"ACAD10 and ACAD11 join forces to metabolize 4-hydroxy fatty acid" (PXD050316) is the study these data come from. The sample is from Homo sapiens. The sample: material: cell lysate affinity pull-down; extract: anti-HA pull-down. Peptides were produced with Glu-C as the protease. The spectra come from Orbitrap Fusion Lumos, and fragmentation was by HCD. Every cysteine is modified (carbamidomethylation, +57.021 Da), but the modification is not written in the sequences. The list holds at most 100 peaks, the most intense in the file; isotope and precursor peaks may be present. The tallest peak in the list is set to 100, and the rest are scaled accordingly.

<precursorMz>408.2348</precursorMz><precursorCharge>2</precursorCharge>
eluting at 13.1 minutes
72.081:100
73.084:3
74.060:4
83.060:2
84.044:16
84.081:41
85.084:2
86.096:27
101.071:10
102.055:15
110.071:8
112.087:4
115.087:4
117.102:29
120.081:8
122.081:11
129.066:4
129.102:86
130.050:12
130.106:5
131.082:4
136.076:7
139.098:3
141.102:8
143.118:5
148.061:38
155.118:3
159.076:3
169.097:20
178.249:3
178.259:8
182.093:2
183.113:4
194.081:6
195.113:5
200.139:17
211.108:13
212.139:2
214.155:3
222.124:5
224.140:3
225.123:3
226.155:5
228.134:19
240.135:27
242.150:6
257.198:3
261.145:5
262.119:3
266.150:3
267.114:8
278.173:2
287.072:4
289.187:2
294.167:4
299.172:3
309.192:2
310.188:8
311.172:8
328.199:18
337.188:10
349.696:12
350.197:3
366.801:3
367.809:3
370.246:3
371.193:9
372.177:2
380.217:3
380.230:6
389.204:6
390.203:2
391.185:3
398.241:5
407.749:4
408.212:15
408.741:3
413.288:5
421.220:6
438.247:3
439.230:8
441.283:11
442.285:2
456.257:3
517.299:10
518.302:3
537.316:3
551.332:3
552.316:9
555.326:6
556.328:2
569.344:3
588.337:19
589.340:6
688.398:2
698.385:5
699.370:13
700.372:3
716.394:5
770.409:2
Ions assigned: 148.061 y1 +E, 261.145 y2 +L, 389.204 y3 +Q, 517.299 y4 +K, 588.337 y5 +A, 716.394 y6 +Q, 228.134 b2 +VQ, 299.172 b3 +A, 555.326 b5 +KQ, 130.050 y1-18, 371.193 y3-18, 372.177 y3-17, 698.385 y6-18, 699.370 y6-17, 349.696 y6-18(2+), 211.108 b2-17, 537.316 b5-18, 200.139 a2, 328.199 int QAK, 370.246 int KQL, 441.283 int AKQL, 456.257 int QAKQ, 72.081 imm. V, 84.044 imm. E-18, 84.081 imm. K-17, 86.096 imm. L/I, 101.071 imm. Q, 102.055 imm. E, 73.084 imm. V 13C, 85.084 imm. K-17 13C, 350.197 y6-18(2+) 13C, 442.285 int AKQL 13C, 518.302 y4 13C, 556.328 b5 13C, 589.340 y5 13C, 700.372 y6-17 13C
Best match: VQAKQLE
Conf.: almost certain, 99%
PTMs: none
Chemical formula: C35H62N10O12
Mass error: +0.2 ppm
Share of listed intensity explained: 51%
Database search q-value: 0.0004
Residues the ladder does not order: none